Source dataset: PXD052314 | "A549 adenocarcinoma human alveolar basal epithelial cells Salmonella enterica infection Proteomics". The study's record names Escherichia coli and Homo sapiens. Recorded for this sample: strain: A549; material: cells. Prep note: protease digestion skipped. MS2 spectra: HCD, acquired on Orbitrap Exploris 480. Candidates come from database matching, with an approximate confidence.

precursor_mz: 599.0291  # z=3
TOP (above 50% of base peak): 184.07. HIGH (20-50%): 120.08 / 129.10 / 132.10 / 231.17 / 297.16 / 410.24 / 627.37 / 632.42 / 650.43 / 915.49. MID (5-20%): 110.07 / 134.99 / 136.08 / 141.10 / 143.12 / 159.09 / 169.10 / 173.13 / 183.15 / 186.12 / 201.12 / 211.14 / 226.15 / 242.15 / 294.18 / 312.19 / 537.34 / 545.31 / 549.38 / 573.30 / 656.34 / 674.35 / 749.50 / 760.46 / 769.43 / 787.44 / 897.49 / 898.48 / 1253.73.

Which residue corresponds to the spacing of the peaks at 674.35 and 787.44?
The peaks are 113.09 apart, matching leucine or isoleucine (L/I) with residue mass 113.08.

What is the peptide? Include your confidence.
PAQLYTLQPKLPITVL (confidence 99%)

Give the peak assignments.
m/z 132.10: y1
m/z 231.17: y2
m/z 169.10: b2
m/z 297.16: b3
m/z 410.24: b4
m/z 573.30: b5
m/z 674.35: b6
m/z 787.44: b7
m/z 915.49: b8
m/z 1253.73: b11
m/z 627.37: b11^2+
m/z 656.34: b6-H2O
m/z 769.43: b7-H2O
m/z 897.49: b8-H2O
m/z 141.10: a2
m/z 545.31: a5
m/z 173.13: TV-CO internal
m/z 183.15: LP-CO internal
m/z 201.12: TV internal
m/z 211.14: LP internal
m/z 226.15: PK internal
m/z 242.15: QL internal
m/z 294.18: PIT-H2O internal
m/z 312.19: PIT internal
m/z 549.38: PKLPI internal
m/z 650.43: PKLPIT internal
m/z 136.08: Imm-Y

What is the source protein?
Bifunctional purine biosynthesis protein ATIC (ATIC, P31939, Homo sapiens), residues 216 to 231.

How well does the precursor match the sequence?
Theoretical m/z 599.0291; mass error 0.0 ppm.